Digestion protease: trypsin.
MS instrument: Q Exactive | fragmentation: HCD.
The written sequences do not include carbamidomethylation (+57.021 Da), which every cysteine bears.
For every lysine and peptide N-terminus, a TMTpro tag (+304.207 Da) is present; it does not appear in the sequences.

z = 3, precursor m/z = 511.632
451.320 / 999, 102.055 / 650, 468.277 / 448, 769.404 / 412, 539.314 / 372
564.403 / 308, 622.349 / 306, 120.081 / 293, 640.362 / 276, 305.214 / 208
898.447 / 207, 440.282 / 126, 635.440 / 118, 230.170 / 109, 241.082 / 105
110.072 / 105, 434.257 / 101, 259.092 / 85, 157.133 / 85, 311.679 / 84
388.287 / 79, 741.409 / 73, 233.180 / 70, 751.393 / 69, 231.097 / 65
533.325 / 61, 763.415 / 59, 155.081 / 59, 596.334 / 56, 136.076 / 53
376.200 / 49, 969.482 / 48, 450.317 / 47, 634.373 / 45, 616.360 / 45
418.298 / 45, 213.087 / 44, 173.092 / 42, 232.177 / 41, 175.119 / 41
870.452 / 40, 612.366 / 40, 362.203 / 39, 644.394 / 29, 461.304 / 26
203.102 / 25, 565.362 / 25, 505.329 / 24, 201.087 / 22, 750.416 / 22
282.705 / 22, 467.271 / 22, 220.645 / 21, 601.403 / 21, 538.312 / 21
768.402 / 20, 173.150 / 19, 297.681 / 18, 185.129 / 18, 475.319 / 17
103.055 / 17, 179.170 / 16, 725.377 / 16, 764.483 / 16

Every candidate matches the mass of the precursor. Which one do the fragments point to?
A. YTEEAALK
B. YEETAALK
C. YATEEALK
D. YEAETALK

Chosen: C (YATEEALK). Matched b and y fragment ions: 7 for A, 7 for B, 11 for C and 7 for D.

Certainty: 99%
Annotation: 451.320: y1, 564.403: y2, 282.705: y2 2+, 635.440: y3, 764.483: y4, 468.277: b1, 539.314: b2, 640.362: b3, 769.404: b4, 898.447: b5, 969.482: b6, 622.349: b3-H2O, 751.393: b4-H2O, 440.282: a1, 612.366: a3, 741.409: a4, 870.452: a5, 155.081: internal AT-H2O, 157.133: internal AL-CO, 173.092: internal AT, 185.129: internal AL, 201.087: internal EA, 203.102: internal TE-CO, 213.087: internal TE-H2O, 231.097: internal TE, 241.082: internal EE-H2O, 259.092: internal EE, 102.055: E immonium, 136.076: Y immonium, 305.214: intact tag